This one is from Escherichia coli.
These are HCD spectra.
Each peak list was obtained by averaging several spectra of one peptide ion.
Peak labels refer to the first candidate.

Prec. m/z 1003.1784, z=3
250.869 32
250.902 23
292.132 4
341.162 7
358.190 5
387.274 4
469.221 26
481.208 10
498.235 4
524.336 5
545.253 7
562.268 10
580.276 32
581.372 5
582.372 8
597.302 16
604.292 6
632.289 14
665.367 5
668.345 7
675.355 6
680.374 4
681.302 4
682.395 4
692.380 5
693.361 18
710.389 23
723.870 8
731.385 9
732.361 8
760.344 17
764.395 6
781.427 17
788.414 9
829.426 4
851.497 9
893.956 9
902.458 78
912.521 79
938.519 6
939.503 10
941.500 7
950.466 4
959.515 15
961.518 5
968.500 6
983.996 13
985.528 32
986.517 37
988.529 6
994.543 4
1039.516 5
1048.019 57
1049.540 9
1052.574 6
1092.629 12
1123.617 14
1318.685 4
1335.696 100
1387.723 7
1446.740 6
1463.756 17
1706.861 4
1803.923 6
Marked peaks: 387.27 [y3], 524.34 [y4], 851.50 [y7], 938.52 [y8], 1052.57 [y9], 1123.62 [y10], 1335.70 [y12], 668.35 [y12++], 1463.76 [y13], 1706.86 [y15], 1803.92 [y16], 902.46 [y16++], 984.00 [y17++], 1048.02 [y19++], 1318.69 [y12-NH3], 1446.74 [y13-NH3], 723.87 [y13-NH3++], 893.96 [y16-NH3++], 1039.52 [y19-NH3++], 764.40 [b15-NH3++], 292.13 [internal GAY], 341.16 [internal PGW], 469.22 [internal PGWQ], 681.30 [internal PGWQPD]
Leading candidate: [+43.0058]-LAGAKTEAKGAYPGWQPDANSPVMHLVR
Confidence: 0.35
Alternatives: LAGAK[+43.0058]TEAKGAYPGWQPDANSPVMHLVR (0.30); LAGAKTEAK[+43.0058]GAYPGWQPDANSPVMHLVR (0.25)
Protein: Cytosol non-specific dipeptidase (pepD, P15288)